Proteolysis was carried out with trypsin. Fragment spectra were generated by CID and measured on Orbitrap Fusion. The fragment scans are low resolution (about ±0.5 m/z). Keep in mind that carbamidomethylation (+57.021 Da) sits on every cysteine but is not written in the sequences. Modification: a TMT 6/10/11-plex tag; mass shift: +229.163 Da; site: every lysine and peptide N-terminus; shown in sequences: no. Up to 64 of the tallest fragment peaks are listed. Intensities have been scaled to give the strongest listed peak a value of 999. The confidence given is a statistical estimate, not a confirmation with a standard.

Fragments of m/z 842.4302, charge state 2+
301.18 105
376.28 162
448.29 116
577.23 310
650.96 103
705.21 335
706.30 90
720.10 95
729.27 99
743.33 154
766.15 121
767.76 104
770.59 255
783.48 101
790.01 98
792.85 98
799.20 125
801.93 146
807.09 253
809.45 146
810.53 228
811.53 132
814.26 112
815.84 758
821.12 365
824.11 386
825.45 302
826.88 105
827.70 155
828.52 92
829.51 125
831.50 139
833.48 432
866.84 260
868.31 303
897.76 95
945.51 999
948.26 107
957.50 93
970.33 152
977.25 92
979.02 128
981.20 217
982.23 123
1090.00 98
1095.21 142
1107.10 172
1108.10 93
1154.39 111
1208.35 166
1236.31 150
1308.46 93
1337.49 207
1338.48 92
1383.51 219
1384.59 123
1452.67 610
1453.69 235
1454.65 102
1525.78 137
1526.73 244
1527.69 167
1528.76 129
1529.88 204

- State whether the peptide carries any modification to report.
  No modification to report.

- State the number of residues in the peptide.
  Length: 12 residues.

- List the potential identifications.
  AFEQYLNLEDGR
Posterior probability: 0.99

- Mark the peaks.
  [(1236.31, "y10"), (1383.51, "y11 +F"), (301.18, "b1 +A"), (448.29, "b2 +F"), (577.23, "b3 +E"), (705.21, "b4 +Q"), (868.31, "b5 +Y"), (981.20, "b6 +L"), (1208.35, "b8 +NL"), (1337.49, "b9 +E"), (1452.67, "b10 +D"), (799.20, "y7-NH3"), (833.48, "parent-H2O++"), (706.30, "b4 13C"), (982.23, "b6 13C"), (1338.48, "b9 13C"), (1384.59, "y11 13C"), (1453.69, "b10 13C")]